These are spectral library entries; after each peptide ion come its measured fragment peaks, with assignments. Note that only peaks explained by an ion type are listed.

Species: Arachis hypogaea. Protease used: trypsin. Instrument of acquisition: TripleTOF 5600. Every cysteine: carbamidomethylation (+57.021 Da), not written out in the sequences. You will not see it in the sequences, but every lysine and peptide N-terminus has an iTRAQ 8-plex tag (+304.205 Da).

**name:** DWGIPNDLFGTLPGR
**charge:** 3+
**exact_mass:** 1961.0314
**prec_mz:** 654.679
| Product m/z | rel. int. | ion |
| :-: | :-: | :-: |
| 159.093 | 6 | imm W |
| 175.118 | 24 | y1 |
| 215.113 | 10 | y2-NH3 |
| 312.167 | 48 | y3-NH3 |
| 327.131 | 99 | int PND |
| 329.191 | 37 | y3 |
| 420.236 | 73 | b1 |
| 425.253 | 5 | y4-NH3 |
| 440.215 | 5 | int IPND |
| 442.274 | 11 | y4 |
| 578.325 | 15 | a2 |
| 600.348 | 64 | y6 |
| 606.320 | 16 | b2 |
| 645.328 | 7 | b3-H2O |
| 663.336 | 100 | b3 |
| 729.402 | 4 | y7-H2O |
| 747.407 | 46 | y7 |
| 748.431 | 40 | a4 |
| 776.424 | 37 | b4 |
| 842.499 | 4 | y8-H2O |
| 860.492 | 10 | y8 |
| 975.538 | 12 | y9 |
| 1089.589 | 9 | y10 |
| 1102.562 | 16 | b7 |
| 1186.640 | 15 | y11 |
//
Certainty: secure

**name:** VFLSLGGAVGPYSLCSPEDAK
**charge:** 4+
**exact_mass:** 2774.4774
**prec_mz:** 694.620
| Product m/z | rel. int. | ion |
| :-: | :-: | :-: |
| 318.144 | 7 | int GPY |
| 330.144 | 18 | int PYS-H2O |
| 342.130 | 18 | int PED |
| 348.153 | 16 | int PYS |
| 376.280 | 12 | a1 |
| 404.277 | 100 | b1 |
| 405.174 | 6 | int GPYS |
| 451.316 | 53 | y1 |
| 522.353 | 48 | y2 |
| 551.347 | 70 | b2 |
| 636.440 | 8 | a3 |
| 637.380 | 23 | y3 |
| 664.432 | 31 | b3 |
| 733.457 | 53 | b4-H2O |
| 751.465 | 48 | b4 |
| 766.421 | 9 | y4 |
| 777.375 | 6 | y11-NH3²⁺ |
| 846.539 | 7 | b5-H2O |
| 863.485 | 48 | y5 |
| 864.546 | 10 | b5 |
| 921.562 | 12 | b6 |
| 950.520 | 18 | y6 |
| 978.589 | 7 | b7 |
| 1049.636 | 29 | b8 |
| 1110.548 | 6 | y7 |
| 1148.706 | 14 | b9 |
//
Certainty: secure

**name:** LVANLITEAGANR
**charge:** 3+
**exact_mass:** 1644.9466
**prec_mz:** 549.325
| Product m/z | rel. int. | ion |
| :-: | :-: | :-: |
| 175.117 | 29 | y1 |
| 272.135 | 17 | y2-NH3 |
| 390.298 | 13 | a1 |
| 400.199 | 6 | y4-NH3 |
| 417.229 | 25 | y4 |
| 418.289 | 94 | b1 |
| 488.261 | 31 | y5 |
| 489.372 | 7 | a2 |
| 517.360 | 54 | b2 |
| 560.408 | 7 | a3 |
| 588.397 | 31 | b3 |
| 599.288 | 7 | y6-H2O |
| 701.325 | 9 | y7-NH3 |
| 702.453 | 100 | b4 |
| 718.348 | 63 | y7 |
| 928.624 | 4 | b6 |
| 944.526 | 5 | y9 |
//
Certainty: secure

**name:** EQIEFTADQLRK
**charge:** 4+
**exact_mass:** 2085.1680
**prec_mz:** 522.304
| Product m/z | rel. int. | ion |
| :-: | :-: | :-: |
| 102.053 | 9 | imm E |
| 305.211 | 19 | whole tag |
| 315.131 | 4 | int ADQ |
| 398.251 | 5 | int QLR |
| 406.257 | 10 | a1 |
| 416.264 | 5 | y4-NH3²⁺ |
| 434.257 | 91 | b1 |
| 451.316 | 19 | y1 |
| 534.319 | 26 | a2 |
| 544.305 | 6 | b2-H2O |
| 562.313 | 100 | b2 |
| 647.398 | 7 | a3 |
| 675.399 | 18 | b3 |
| 697.395 | 7 | y9-H2O²⁺ |
| 697.875 | 4 | y9-NH3²⁺ |
| 706.386 | 6 | y9²⁺ |
| 804.451 | 6 | b4 |
| 848.555 | 8 | y4 |
| 963.583 | 9 | y5 |
| 1034.620 | 16 | y6 |
| 1135.677 | 17 | y7 |
| 1282.729 | 27 | y8 |
| 1411.803 | 15 | y9 |
| 1524.876 | 7 | y10 |
//
Certainty: secure